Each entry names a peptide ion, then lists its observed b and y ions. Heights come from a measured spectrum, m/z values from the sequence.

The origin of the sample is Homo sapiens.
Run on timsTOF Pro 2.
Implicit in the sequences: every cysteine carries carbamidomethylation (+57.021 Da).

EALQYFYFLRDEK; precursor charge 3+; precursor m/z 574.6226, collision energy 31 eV
201.087/8242 b2+
640.819/5054 y9++
704.848/9448 y10++
761.390/10000 y11++
807.436/8682 y6+
970.499/7144 y7+
1117.568/3625 y8+

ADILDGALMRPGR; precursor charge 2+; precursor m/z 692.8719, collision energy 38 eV
300.155/10000 b3+
329.193/7764 y3+
656.325/2874 b7+
729.419/6172 y6+
769.409/2446 b8+
972.504/9683 y9+
1085.588/3191 y10+

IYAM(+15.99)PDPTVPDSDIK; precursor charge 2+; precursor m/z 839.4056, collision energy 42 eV
348.192/3186 b3+
495.227/3530 b4+
592.280/10000 b5+
674.336/2303 y6+
707.307/2893 b6+
971.504/1274 y9+
1004.476/3726 b9+
1101.529/1078 b10+
1183.584/1814 y11+
1401.657/2303 y13+

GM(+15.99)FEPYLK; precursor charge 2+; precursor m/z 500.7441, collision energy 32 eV
260.197/6616 y2+
352.133/2913 b3+
481.175/7793 b4+
520.313/10000 y4+
649.356/4487 y5+
741.291/1732 b6+
796.424/7715 y6+